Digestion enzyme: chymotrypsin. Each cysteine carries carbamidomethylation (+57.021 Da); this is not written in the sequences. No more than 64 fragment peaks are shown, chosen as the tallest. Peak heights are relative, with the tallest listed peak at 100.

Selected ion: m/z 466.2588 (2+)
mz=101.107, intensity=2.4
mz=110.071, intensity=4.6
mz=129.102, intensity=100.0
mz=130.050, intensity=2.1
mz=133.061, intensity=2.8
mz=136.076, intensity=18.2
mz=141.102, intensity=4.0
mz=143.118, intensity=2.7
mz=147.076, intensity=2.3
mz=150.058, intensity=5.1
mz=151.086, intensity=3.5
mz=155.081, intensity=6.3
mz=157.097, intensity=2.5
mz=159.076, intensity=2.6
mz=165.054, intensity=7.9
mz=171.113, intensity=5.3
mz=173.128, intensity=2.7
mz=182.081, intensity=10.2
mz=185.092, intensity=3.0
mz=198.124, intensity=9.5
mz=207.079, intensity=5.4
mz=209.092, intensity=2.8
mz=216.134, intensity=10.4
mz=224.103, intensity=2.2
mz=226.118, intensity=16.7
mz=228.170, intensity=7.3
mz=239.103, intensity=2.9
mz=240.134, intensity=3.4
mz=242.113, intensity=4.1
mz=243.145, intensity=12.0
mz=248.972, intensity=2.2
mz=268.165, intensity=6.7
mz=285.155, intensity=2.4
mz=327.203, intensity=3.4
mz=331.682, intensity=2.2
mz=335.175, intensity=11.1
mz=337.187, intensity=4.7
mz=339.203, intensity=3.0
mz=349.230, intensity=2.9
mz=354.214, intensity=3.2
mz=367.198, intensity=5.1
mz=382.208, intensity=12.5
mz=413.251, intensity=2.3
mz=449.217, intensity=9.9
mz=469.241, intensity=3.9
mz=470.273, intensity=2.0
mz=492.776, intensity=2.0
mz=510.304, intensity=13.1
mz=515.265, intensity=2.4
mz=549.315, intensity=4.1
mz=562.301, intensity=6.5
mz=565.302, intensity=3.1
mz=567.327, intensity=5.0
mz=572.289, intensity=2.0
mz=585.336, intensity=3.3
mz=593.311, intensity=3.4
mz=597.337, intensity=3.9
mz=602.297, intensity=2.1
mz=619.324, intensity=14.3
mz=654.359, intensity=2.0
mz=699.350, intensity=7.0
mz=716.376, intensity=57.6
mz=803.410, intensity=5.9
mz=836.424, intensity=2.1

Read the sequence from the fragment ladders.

The precursor sits at m/z 466.2588 with charge 2+, so the neutral mass is 930.503 Da.

y-ion series, C-terminus onward, starting at 19.018 (water plus a proton):
y1 150.058: +131.040 = M
y2 207.079: +57.021 = G
y3 335.175: +128.096 = K
y4 449.217: +114.042 = N
y5 562.301: +113.084 = L/I
y6 619.324: +57.023 = G
y7 716.376: +97.052 = P
y8 803.410: +87.034 = S
From the final y ion to the full peptide (MH+): 128.10 = K

The b-ion series, read from the N-terminus, with a start of 1.007 (one proton):
b2 216.134: +215.127 = a gap (could be K + S, in either order)
b? 597.337: +381.203 = an unassigned stretch
Going from the last b ion to the whole peptide (MH+ minus water): 316.16 = an unassigned stretch

Peptide matched to the spectrum: KSPGLNKGM, computed mass 930.496 Da. Caveat: nothing in these steps tells L from I.

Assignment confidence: probable
Peak identities: {"150.058": "y1+", "207.079": "y2+", "335.175": "y3+", "449.217": "y4+", "562.301": "y5+", "619.324": "y6+", "716.376": "y7+", "803.410": "y8+", "216.134": "b2+", "597.337": "b6+", "602.297": "y6-NH3+", "699.350": "y7-NH3+", "198.124": "b2-H2O+", "354.214": "b7-H2O++", "101.107": "a1+", "224.103": "internal SPG-H2O", "242.113": "internal SPG", "268.165": "internal PGL", "285.155": "internal GLN", "382.208": "internal PGLN", "413.251": "internal GLNK", "510.304": "internal PGLNK", "567.327": "internal PGLNKG"}